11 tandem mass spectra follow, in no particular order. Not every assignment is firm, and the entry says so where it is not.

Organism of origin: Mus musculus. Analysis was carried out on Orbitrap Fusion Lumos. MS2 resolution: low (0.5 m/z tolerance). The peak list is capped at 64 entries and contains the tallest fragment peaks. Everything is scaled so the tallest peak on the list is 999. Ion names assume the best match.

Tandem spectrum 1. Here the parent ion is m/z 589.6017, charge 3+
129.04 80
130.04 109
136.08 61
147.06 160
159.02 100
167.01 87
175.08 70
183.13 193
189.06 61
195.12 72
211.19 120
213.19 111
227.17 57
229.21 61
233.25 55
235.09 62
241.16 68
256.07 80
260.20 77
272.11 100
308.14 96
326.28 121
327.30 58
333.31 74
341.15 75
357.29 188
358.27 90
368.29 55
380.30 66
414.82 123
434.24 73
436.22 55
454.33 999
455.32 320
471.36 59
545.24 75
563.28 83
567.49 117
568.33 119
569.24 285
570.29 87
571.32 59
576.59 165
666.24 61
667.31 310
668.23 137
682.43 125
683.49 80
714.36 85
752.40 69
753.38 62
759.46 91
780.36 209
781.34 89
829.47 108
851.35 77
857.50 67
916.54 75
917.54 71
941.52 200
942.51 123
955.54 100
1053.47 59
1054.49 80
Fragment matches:
mz,ion
147.06,y1
333.31,y2
167.01,y2 2+
434.24,y3
563.28,y4
759.46,y6
380.30,y6 2+
667.31,b12 2+
129.04,y1-H2O
130.04,y1-NH3
545.24,y4-H2O
414.82,y7-H3PO4 2+
941.52,y8-H3PO4
471.36,y8-H3PO4 2+
256.07,b3-H2O
576.59,y10-H3PO4 2+ or y9 2+
159.02,imm(W)
942.51,y8-H3PO4 13C
Potential peptides:
1. GSEEDPLLS[Phospho]PVETWK [very strong, 99%]
Bonds covered: 5 of 14 | Organism: Mus musculus

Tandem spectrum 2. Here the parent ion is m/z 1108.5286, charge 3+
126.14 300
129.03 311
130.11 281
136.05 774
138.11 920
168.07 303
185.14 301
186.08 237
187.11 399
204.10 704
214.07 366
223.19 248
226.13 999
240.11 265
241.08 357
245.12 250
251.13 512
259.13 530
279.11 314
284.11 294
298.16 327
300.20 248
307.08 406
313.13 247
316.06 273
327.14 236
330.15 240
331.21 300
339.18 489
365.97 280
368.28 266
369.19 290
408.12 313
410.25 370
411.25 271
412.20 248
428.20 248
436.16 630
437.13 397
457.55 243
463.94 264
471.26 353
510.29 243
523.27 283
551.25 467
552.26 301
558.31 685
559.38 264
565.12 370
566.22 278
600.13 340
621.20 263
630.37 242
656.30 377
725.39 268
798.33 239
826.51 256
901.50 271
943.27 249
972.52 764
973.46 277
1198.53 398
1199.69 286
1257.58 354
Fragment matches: -
Potential peptides: not identified

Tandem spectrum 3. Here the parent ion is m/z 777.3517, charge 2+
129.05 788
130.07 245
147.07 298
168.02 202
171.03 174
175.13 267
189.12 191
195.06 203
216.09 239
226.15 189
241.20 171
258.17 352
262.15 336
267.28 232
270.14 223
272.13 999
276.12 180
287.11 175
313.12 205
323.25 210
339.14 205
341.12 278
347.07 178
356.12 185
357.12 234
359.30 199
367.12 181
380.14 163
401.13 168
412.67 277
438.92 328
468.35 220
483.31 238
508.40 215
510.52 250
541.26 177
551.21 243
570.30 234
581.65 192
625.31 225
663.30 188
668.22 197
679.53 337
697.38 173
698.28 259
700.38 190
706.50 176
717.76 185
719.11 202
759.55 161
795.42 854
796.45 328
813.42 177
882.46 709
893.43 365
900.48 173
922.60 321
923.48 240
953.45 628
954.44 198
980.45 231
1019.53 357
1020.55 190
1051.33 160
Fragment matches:
mz,ion
175.13,y1
272.13,y2
438.92,y3
668.22,y6
893.43,y8
980.45,y9
1051.33,y10
341.12,y3-H3PO4
483.31,y5-H3PO4
570.30,y6-H3PO4
698.28,y7-H3PO4
795.42,y8-H3PO4
882.46,y9-H3PO4
953.45,y10-H3PO4
270.14,b3-H2O
357.12,b4-H2O
954.44,y10-H3PO4 13C
Potential peptides:
1. VSTSQASPQSAAS[Phospho]PR [very strong, 98%]
Bonds covered: 7 of 14 | Organism: Mus musculus

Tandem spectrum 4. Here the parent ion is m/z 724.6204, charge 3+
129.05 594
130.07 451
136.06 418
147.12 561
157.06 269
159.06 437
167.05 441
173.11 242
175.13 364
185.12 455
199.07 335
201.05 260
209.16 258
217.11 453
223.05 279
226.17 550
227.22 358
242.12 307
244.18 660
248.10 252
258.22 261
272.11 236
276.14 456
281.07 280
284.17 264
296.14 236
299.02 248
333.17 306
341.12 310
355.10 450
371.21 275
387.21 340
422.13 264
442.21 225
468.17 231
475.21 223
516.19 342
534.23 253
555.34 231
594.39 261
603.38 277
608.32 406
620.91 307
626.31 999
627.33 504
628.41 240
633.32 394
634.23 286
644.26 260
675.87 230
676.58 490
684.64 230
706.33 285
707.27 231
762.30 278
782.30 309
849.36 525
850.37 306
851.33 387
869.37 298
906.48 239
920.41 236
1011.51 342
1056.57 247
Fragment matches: -
Potential peptides: no reliable match

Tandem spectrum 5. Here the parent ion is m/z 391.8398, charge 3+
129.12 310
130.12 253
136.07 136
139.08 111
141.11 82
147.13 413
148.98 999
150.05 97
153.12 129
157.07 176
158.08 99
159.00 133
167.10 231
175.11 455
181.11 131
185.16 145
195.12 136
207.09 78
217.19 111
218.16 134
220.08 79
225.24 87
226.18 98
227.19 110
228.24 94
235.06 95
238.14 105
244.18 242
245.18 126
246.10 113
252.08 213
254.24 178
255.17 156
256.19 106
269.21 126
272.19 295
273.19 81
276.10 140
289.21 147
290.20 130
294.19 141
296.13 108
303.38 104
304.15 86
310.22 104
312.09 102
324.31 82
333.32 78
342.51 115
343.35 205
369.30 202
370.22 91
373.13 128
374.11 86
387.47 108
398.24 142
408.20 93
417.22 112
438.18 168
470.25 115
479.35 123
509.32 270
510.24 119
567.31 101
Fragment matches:
mz,ion
175.11,y1
272.19,y2
373.13,y3
470.25,y4
567.31,y5
Potential peptides:
1. TSNHS[Phospho]PPTPR [weak, 60%]
2. TS[Phospho]NHSPPTPR [very weak, 20%]
3. T[Phospho]SNHSPPTPR [very weak, 15%]
Organism: Mus musculus

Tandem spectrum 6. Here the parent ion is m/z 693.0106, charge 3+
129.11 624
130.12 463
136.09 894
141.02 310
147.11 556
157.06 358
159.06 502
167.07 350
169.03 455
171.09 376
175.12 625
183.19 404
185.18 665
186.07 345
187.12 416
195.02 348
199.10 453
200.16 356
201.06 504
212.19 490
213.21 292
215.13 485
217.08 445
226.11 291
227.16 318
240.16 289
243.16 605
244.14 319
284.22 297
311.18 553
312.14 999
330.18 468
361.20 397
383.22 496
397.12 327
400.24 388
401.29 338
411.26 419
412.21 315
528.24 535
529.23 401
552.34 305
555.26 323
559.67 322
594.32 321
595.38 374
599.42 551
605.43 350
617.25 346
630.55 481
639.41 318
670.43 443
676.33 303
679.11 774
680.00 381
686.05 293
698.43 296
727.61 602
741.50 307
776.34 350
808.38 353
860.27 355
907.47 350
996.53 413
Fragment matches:
mz,ion
175.12,y1
400.24,y4
528.24,y6
599.42,y7
670.43,y8
741.50,y9
996.53,y12
776.34,y17 2+
243.16,b2
330.18,b3
226.11,b2-NH3
215.13,a2
Potential peptides:
1. LESVPPPPPS[Phospho]PSAAAAGAPGAR [strong, 90%]
2. LESVPPPPPSPS[Phospho]AAAAGAPGAR [very weak, 5%]
Bonds covered: 10 of 21 | Organism: Mus musculus

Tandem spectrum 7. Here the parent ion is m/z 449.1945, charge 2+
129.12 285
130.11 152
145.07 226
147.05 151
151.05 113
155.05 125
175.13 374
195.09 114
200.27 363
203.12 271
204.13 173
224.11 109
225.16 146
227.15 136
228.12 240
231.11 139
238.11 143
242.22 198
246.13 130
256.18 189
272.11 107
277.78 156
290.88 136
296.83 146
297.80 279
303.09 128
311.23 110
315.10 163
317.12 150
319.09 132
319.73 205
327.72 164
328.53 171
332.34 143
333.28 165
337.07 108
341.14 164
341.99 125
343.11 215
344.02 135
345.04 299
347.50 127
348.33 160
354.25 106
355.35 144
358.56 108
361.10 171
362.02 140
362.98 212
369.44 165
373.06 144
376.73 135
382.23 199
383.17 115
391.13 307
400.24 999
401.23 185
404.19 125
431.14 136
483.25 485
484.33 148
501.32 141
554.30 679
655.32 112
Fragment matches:
mz,ion
175.13,y1
303.09,y2
145.07,b2
246.13,b3
317.12,b4
382.23,y3-H2O
483.25,y4-H3PO4
554.30,y5-H3PO4
655.32,y6-H3PO4
228.12,b3-H2O
484.33,y4-H3PO4 13C
Potential peptides:
1. SGTAT[Phospho]PQR [strong, 90%]
Bonds covered: 5 of 7 | Organism: Mus musculus

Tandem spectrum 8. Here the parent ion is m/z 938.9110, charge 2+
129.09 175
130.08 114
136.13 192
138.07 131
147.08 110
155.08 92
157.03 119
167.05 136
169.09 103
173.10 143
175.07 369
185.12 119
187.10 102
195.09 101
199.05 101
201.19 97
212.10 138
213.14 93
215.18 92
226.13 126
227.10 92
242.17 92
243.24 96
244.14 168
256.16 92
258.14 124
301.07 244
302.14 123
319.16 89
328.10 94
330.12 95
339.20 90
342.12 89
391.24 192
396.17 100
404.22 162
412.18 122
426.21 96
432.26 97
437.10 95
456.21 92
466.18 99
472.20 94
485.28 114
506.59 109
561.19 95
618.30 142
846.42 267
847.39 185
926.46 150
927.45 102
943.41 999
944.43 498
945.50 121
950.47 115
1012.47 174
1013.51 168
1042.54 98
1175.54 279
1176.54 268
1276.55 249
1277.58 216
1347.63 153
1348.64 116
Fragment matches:
mz,ion
391.24,y3
561.19,y5
618.30,y6
846.42,y8
943.41,y9
319.16,b4
432.26,b5
926.46,y9-NH3
1012.47,y10-H3PO4
1175.54,y11-H3PO4
1276.55,y12-H3PO4
1347.63,y13-H3PO4
157.03,b2-H2O
244.14,b3-H2O
301.07,b4-H2O
485.28,b6-H2O
147.08,a2
404.22,a5
175.07,y1 or b2
472.20,y4-H2O or y9 2+
136.13,imm(Y)
847.39,y8 13C
927.45,y9-NH3 13C
944.43,y9 13C
1277.58,y12-H3PO4 13C
1348.64,y13-H3PO4 13C
Potential peptides:
1. SSSGLATYS[Phospho]PPMGAVSER [strong, 95%]
Bonds covered: 7 of 17 | Organism: Mus musculus

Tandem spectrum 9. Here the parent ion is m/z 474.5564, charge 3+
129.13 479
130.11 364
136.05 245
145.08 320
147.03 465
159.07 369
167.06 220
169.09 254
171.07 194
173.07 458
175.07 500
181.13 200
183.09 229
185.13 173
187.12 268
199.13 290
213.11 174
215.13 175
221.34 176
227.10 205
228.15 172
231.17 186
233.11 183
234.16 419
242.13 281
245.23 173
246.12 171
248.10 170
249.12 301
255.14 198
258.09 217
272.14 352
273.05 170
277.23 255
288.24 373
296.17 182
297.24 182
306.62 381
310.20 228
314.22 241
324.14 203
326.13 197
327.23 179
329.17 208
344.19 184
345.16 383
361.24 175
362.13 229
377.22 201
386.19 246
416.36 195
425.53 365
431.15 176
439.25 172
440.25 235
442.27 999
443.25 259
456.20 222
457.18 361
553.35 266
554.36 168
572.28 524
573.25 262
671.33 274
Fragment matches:
mz,ion
147.03,y1
248.10,y2
345.16,y3
173.07,b2
288.24,b3
129.13,y1-H2O
456.20,b5-H2O
272.14,b6-H3PO4 2+
377.22,b8-H3PO4 2+
145.08,a2
Potential peptides:
1. TADSVS[Phospho]PLEPPTK [strong, 85%]
2. TADS[Phospho]VSPLEPPTK [very weak, 10%]
Bonds covered: 5 of 12 | Organism: Mus musculus

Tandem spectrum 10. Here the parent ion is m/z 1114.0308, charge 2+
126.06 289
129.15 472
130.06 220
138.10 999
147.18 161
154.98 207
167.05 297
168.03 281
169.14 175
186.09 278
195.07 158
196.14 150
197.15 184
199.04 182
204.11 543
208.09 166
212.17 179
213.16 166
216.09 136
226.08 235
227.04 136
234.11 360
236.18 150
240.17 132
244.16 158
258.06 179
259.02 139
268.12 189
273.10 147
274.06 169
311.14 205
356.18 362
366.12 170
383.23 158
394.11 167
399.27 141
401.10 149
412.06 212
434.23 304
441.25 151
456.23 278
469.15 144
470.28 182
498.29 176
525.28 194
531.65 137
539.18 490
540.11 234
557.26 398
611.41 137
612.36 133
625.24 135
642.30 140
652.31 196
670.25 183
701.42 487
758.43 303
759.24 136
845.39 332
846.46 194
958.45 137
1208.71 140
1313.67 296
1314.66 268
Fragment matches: -
Potential peptides: no peptide assigned

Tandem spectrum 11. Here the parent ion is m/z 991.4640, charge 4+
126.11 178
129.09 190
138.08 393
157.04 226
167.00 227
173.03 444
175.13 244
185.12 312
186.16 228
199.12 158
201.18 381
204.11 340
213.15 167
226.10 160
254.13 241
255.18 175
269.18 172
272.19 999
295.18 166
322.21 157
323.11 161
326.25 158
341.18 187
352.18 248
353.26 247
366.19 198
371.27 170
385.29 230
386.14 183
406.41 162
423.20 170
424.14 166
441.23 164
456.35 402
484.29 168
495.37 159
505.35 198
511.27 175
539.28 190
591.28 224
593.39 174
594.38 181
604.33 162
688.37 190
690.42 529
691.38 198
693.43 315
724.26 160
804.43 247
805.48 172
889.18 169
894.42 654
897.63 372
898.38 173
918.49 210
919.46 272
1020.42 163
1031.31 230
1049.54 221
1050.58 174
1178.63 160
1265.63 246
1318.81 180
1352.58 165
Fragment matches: -
Potential peptides: none found